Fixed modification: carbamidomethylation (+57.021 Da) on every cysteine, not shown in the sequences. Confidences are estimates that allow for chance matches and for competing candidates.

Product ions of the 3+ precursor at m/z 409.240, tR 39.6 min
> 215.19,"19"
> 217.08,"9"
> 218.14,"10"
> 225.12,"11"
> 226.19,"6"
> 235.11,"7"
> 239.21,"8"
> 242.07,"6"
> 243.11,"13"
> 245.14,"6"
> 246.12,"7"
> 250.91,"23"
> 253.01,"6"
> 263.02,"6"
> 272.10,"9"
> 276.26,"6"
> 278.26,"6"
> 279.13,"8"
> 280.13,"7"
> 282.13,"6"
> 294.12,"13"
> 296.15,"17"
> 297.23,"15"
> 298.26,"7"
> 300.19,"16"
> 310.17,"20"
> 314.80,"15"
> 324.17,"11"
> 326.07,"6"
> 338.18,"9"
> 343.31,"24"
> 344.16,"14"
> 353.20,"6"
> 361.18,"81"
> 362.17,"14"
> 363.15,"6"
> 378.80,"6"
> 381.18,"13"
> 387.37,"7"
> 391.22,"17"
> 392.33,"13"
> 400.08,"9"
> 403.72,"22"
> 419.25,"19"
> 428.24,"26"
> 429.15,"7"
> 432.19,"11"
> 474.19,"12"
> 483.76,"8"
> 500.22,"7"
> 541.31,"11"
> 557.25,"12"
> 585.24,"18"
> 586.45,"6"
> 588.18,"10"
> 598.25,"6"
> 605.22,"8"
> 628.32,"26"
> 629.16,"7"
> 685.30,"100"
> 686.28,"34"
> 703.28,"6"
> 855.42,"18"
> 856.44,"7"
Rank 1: KLEGLGAT[Dehydrated]IWR
Estimated confidence: 90%
Modified residues: dehydration on T8
Chemical formula: C57H92N16O14
Theoretical neutral mass: 1224.6979 Da
Share of listed intensity explained: 48%
Identified fragments: 225.12: b2-NH3, 242.07: b2, 279.13: y4²⁺, 314.80: y5²⁺, 343.31: y6²⁺, 353.20: b3-H2O, 361.18: y2, 362.17: y2 isotope, 428.24: b4 or y8²⁺, 474.19: y3, 483.76: y9-H2O²⁺, 541.31: b5, 557.25: y4, 598.25: b6, 628.32: y5, 629.16: y5 isotope, 685.30: y6, 686.28: y6 isotope, 855.42: y8, 856.44: y8 isotope

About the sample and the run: Source organism: Bacillus subtilis subsp. subtilis NCIB 3610 = ATCC 6051 = DSM 10. Sample conditions: strain: NCIB 3610; material: pellicle biofilm cells; time: 28 h. Enzyme used for proteolysis: trypsin. Ion dissociation was performed by HCD. The fragment scans are low resolution (about ±0.5 m/z).